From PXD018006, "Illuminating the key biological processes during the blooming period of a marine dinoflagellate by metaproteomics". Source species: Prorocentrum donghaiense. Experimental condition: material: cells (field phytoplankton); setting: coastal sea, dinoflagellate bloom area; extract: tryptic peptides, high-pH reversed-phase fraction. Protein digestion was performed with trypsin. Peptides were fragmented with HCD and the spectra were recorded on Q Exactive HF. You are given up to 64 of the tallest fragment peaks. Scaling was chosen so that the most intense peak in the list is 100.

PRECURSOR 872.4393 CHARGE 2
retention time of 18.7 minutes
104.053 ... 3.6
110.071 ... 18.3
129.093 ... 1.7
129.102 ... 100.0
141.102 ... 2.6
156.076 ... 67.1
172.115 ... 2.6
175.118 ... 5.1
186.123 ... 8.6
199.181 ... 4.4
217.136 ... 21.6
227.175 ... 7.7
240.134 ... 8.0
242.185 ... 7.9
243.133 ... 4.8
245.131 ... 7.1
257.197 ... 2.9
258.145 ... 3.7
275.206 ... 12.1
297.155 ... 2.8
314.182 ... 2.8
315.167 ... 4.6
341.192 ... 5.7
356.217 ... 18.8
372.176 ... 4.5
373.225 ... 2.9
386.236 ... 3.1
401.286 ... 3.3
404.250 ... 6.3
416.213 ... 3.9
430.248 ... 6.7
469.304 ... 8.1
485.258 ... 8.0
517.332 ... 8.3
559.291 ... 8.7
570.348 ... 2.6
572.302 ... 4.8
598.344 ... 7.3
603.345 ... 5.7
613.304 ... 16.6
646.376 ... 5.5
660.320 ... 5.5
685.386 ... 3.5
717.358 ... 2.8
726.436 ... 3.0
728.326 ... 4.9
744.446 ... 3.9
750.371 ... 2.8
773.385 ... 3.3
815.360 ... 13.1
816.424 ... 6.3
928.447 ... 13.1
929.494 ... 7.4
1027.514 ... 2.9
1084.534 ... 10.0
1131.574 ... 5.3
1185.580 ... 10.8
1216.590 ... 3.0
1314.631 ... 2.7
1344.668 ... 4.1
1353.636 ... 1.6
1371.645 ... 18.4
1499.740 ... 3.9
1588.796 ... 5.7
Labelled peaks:
y(1) 156.076
y(3) 341.192
y(6) 613.304
y(7) 728.326
y(8) 815.360
y(9) 928.447
y(10) 1027.514
y(11) 1084.534
y(12) 1185.580
y(13) 1314.631
y(14) 1371.645
y(15) 1499.740
y(15)^2+ 750.371
b(2) 245.131
b(3) 373.225
b(4) 430.248
b(5) 559.291
b(7) 717.358
b(8) 816.424
b(11) 1131.574
b(16) 1588.796
y(14)-H2O 1353.636
a(2) 217.136
internal-KG 186.123
internal-TGV-H2O 240.134
internal-LK 242.185
internal-TGV 258.145
internal-KGE-H2O 297.155
internal-QGK 314.182
internal-KGE 315.167
internal-KGET 416.213
imm(M) 104.053
imm(H) 110.071
Sequences that fit:
  MLKGETGVLSDGSQGKH [secure, 99%]
Mods: none | Precursor mass error: +1.1 ppm | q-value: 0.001 | Measured neutral mass: 1742.864 Da | Order not fixed by the main ion series: M1-L2, G12-Q14, G15-K16